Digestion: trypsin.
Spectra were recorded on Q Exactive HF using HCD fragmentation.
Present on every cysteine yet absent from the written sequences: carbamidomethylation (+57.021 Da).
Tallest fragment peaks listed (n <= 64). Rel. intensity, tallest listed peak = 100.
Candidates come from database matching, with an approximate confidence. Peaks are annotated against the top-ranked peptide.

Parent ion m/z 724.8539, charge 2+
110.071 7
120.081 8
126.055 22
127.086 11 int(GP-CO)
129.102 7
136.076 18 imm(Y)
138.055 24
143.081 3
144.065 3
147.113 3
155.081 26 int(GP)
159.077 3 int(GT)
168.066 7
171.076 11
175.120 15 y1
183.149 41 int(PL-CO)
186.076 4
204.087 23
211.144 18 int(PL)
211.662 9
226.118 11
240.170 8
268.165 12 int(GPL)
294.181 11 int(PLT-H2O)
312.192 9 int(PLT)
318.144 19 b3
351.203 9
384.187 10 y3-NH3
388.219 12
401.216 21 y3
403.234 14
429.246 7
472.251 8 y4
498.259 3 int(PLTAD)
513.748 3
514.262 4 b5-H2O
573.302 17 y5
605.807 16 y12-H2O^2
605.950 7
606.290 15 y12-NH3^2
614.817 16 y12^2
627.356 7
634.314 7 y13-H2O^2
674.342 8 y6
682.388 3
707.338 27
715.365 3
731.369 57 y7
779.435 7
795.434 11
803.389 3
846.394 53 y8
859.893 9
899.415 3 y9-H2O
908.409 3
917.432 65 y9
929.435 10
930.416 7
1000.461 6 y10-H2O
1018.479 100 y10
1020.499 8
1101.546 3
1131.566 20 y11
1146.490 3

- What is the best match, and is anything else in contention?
  YGPLTADGTTAPER 99%

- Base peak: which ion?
  The signal at m/z 1018.479 is annotated y10: the last 10 residues (TADGTTAPER), charge 1+.